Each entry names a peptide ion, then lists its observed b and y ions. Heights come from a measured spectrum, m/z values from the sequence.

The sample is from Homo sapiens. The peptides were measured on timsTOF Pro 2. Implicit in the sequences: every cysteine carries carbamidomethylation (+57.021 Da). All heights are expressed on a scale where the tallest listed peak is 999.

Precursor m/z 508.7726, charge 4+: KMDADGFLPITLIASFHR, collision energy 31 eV
  312.18 [838] <y2>
  561.23 [781] <b5>
  617.32 [838] <y5>
  618.26 [562] <b6>
  730.40 [999] <y6>
  765.32 [436] <b7>
  843.48 [276] <y7>
  878.41 [781] <b8>
  944.53 [896] <y8>

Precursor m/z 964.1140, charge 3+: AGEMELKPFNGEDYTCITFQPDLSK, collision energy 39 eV
  258.11 [853] <b3>
  347.23 [469] <y3>
  389.15 [288] <b4>
  417.72 [616] <y7²⁺>
  518.19 [611] <b5>
  524.79 [545] <y9²⁺>
  559.31 [752] <y5>
  587.78 [464] <b11²⁺>
  631.28 [999] <b6>
  652.30 [500] <b12²⁺>
  655.33 [479] <y11²⁺>
  687.37 [519] <y6>
  709.82 [383] <b13²⁺>
  736.86 [605] <y12²⁺>
  759.37 [394] <b7>
  791.35 [414] <b14²⁺>
  794.37 [409] <y13²⁺>
  834.44 [459] <y7>
  841.87 [560] <b15²⁺>
  887.40 [394] <y15²⁺>
  921.89 [454] <b16²⁺>
  935.48 [898] <y8>
  978.43 [328] <b17²⁺>
  1003.49 [141] <b9>
  1028.95 [550] <b18²⁺>
  1048.57 [333] <y9>
  1066.49 [399] <y18²⁺>
  1130.53 [479] <y19²⁺>
  1166.52 [444] <b20²⁺>
  1187.08 [424] <y20²⁺>
  1208.60 [358] <y10>
  1251.60 [399] <y21²⁺>
  1309.65 [237] <y11>
  1329.10 [237] <b23²⁺>
  1418.63 [343] <b13>
  1472.71 [363] <y12>

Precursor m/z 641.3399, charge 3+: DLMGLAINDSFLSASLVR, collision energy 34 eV
  545.34 [400] <y5>
  601.30 [999] <b6>
  632.37 [400] <y6>
  745.46 [619] <y7>
  892.53 [639] <y8>
  979.56 [559] <y9>
  1094.58 [350] <y10>

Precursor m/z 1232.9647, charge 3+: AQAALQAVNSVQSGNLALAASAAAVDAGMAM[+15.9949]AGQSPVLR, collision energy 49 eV
  342.18 [244] <b4>
  455.26 [213] <b5>
  484.32 [345] <y4>
  571.36 [569] <y5>
  583.32 [178] <b6>
  654.36 [465] <b7>
  699.41 [310] <y6>
  753.43 [190] <b8>
  756.44 [376] <y7>
  759.87 [287] <y15²⁺>
  827.47 [287] <y8>
  830.91 [321] <y17²⁺>
  866.43 [194] <y18²⁺>
  867.47 [321] <b9>
  909.95 [182] <y19²⁺>
  954.50 [182] <b10>
  974.51 [999] <y9>
  1045.55 [263] <y10>
  1053.57 [201] <b11>
  1073.04 [256] <y23²⁺>
  1176.59 [35] <y11>
  1181.63 [232] <b12>
  1233.61 [449] <y12>
  1268.66 [159] <b13>
  1304.64 [155] <y13>
  1322.66 [217] <y28²⁺>
  1419.67 [101] <y14>
  1472.73 [166] <y31²⁺>
  1518.74 [159] <y15>
  1552.81 [228] <b16>
  1589.78 [166] <y16>
  1660.81 [194] <y17>

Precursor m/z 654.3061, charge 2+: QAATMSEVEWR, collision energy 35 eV
  361.20 [450] <y2>
  490.24 [633] <y3>
  503.23 [500] <b5>
  589.31 [408] <y4>
  718.35 [624] <y5>
  805.38 [999] <y6>
  936.42 [191] <y7>
  1037.47 [325] <y8>
  1108.51 [225] <y9>
  1179.55 [466] <y10>

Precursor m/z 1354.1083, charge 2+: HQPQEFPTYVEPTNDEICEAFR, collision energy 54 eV
  266.12 [662] <b2>
  620.28 [923] <b5>
  682.30 [739] <y5>
  767.35 [999] <b6>
  1351.59 [836] <y11>
  1356.62 [348] <b11>
  1579.71 [445] <y13>

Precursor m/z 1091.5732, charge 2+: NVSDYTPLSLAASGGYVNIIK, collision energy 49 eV
  214.12 [552] <b2>
  416.18 [752] <b4>
  487.32 [463] <y4>
  579.24 [252] <b5>
  586.39 [415] <y5>
  680.29 [999] <b6>
  749.46 [237] <y6>
  777.34 [315] <b7>
  806.48 [226] <y7>
  863.50 [489] <y8>
  890.43 [436] <b8>
  950.53 [447] <y9>
  977.46 [342] <b9>
  1021.57 [458] <y10>
  1090.54 [394] <b10>
  1092.60 [946] <y11>
  1161.58 [405] <b11>
  1205.69 [410] <y12>
  1232.62 [458] <b12>
  1292.72 [47] <y13>
  1376.67 [389] <b14>
  1405.80 [473] <y14>
  1502.86 [310] <y15>
  1603.91 [47] <y16>

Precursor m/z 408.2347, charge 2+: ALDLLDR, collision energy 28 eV
  290.15 [663] <y2>
  403.23 [654] <y3>
  516.31 [588] <y4>
  631.34 [999] <y5>
  744.43 [710] <y6>

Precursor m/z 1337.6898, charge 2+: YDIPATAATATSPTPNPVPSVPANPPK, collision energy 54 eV
  341.22 [746] <y3>
  623.35 [834] <y6>
  722.42 [494] <y7>
  732.36 [439] <b7>
  904.44 [505] <b9>
  906.50 [724] <y9>
  975.48 [999] <b10>
  1076.53 [99] <b11>
  1163.56 [461] <b12>
  1313.72 [450] <y13>
  1361.66 [702] <b14>
  1511.82 [549] <y15>

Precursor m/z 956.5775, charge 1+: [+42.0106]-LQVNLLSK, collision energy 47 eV
  383.23 [917] <b3>
  460.31 [586] <y4>
  497.27 [706] <b4>
  574.36 [412] <y5>
  610.36 [999] <b5>
  673.42 [715] <y6>
  723.44 [788] <b6>
  810.47 [660] <b7>

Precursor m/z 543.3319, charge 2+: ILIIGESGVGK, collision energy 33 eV
  227.18 [365] <b2>
  303.20 [461] <y3>
  340.26 [292] <b3>
  360.22 [480] <y4>
  447.26 [334] <y5>
  453.34 [238] <b4>
  576.30 [284] <y6>
  633.32 [227] <y7>
  746.40 [819] <y8>
  859.49 [999] <y9>
  972.57 [384] <y10>

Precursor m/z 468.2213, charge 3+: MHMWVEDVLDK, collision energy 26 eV
  269.11 [895] <b2>
  375.22 [427] <y3>
  400.15 [266] <b3>
  474.29 [814] <y4>
  586.23 [953] <b4>
  589.32 [999] <y5>
  685.29 [600] <b5>
  718.36 [612] <y6>
  814.34 [202] <b6>
  817.43 [399] <y7>
  929.36 [370] <b7>
  1028.43 [144] <b8>

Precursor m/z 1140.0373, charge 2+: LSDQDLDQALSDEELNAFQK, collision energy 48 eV
  147.11 [101] <y1>
  422.24 [775] <y3>
  493.28 [640] <y4>
  559.24 [999] <b5>
  607.32 [965] <y5>
  672.32 [797] <b6>
  720.40 [550] <y6>
  787.35 [797] <b7>
  849.45 [359] <y7>
  915.41 [449] <b8>
  978.49 [561] <y8>
  986.44 [539] <b9>
  1099.53 [629] <b10>
  1180.55 [629] <y10>
  1293.63 [449] <y11>
  1364.67 [685] <y12>
  1492.73 [662] <y13>
  1559.67 [404] <b14>
  1607.75 [730] <y14>

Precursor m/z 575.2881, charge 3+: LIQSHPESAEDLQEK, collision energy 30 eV
  404.21 [228] <y3>
  482.25 [664] <b9²⁺>
  517.30 [233] <y4>
  573.27 [539] <y10²⁺>
  579.32 [378] <b5>
  632.33 [427] <y5>
  641.80 [718] <y11²⁺>
  685.32 [480] <y12²⁺>
  749.34 [999] <y13²⁺>
  761.37 [252] <y6>
  789.38 [572] <b14²⁺>
  805.89 [461] <y14²⁺>
  832.40 [262] <y7>
  892.45 [412] <b8>
  919.44 [572] <y8>
  963.49 [145] <b9>
  1048.48 [320] <y9>
  1145.53 [165] <y10>
  1282.59 [112] <y11>